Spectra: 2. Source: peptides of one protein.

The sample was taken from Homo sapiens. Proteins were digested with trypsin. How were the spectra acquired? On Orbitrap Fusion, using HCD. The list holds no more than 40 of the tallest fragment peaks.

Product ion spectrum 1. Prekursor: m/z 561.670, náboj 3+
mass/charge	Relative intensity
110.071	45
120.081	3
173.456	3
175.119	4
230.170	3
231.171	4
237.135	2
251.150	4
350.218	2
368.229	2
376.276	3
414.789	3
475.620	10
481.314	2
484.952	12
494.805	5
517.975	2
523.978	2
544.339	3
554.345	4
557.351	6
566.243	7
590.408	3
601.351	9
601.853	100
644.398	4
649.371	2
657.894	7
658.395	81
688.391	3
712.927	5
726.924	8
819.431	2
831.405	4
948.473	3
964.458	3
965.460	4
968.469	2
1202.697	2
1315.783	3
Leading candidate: [TMT6plex]-K[TMT6plex]LQC[Carbamidomethyl]VDLHVI
Certainty: very strong
Peaks accounted for: 110.071 = Imm-H, 230.170 = cleaved tag, 231.171 = y2, 237.135 = internal HV, 251.150 = internal LH, 350.218 = y3-H2O, 368.229 = y3, 414.789 = b3²⁺, 481.314 = y4, 494.805 = b4²⁺, 544.339 = b5²⁺, 601.853 = b6²⁺, 658.395 = b7²⁺, 726.924 = b8²⁺, 1202.697 = b6, 1315.783 = b7

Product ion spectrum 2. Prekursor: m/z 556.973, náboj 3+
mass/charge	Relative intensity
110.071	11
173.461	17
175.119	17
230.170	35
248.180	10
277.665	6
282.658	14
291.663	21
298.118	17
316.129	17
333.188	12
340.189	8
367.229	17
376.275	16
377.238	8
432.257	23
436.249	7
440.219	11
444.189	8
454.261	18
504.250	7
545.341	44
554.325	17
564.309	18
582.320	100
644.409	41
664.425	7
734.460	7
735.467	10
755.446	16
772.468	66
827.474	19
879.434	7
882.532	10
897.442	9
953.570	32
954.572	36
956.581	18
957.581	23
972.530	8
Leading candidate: [TMT6plex]-HSQPW[Dioxidation]QVLVASR
Certainty: strong
Peaks accounted for: 110.071 = Imm-H, 175.119 = y1, 230.170 = cleaved tag, 282.658 = b3-H2O²⁺, 291.663 = b3²⁺, 316.129 = internal PW[Dioxidation], 333.188 = y3, 340.189 = b4²⁺, 367.229 = b1, 432.257 = y4, 436.249 = b2-H2O, 440.219 = b5-H2O²⁺, 444.189 = internal QPW[Dioxidation], 454.261 = b2, 504.250 = b6-H2O²⁺, 545.341 = y5, 554.325 = a3, 564.309 = b3-H2O, 582.320 = b3, 644.409 = y6, 755.446 = y7-NH3, 772.468 = y7, 879.434 = b5-H2O, 897.442 = b5, 972.530 = y8-H2O

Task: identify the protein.
Prostate-specific antigen (KLK3, P07288).

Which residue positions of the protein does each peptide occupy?
HSQPWQVLVASR (34-45), KLQCVDLHVI (170-179).

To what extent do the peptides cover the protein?
22 out of 261 residues (8%).